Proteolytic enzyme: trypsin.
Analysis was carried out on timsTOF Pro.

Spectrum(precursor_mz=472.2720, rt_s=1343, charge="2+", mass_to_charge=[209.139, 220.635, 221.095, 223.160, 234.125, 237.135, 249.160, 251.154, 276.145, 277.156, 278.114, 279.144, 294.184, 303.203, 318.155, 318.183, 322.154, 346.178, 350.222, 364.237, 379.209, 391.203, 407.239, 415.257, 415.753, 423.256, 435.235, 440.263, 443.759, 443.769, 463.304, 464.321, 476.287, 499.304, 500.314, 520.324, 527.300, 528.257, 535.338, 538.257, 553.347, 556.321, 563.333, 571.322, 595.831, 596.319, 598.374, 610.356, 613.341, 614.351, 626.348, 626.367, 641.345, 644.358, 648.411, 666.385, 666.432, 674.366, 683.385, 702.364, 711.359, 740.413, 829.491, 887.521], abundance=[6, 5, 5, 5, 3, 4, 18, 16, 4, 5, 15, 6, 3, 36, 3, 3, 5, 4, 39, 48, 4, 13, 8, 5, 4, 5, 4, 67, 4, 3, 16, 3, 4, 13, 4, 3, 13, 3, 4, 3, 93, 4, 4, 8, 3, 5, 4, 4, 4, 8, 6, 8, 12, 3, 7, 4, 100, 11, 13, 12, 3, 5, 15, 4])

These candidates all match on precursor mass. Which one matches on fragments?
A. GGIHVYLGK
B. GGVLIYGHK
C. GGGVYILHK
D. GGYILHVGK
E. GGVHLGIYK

Result: D, GGYILHVGK. Matches among the b and y ions: 4 for A, 3 for B, 3 for C, 12 for D and 4 for E.

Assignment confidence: 99%
Annotation:
303.203  y3 +VGK
440.263  y4 +H
220.635  y4++
553.347  y5 +L
666.432  y6 +I
829.491  y7 +Y
415.257  y7++
443.759  y8++ +G
278.114  b3 +GGY
391.203  b4 +I
641.345  b6 +LH
740.413  b7 +V
209.139  HV-CO internal
221.095  GY internal
237.135  HV internal
249.160  YI-CO internal
251.154  LH internal
277.156  YI internal
350.222  LHV internal
364.237  ILH internal
407.239  LHVG internal
463.304  ILHV internal
527.300  YILH internal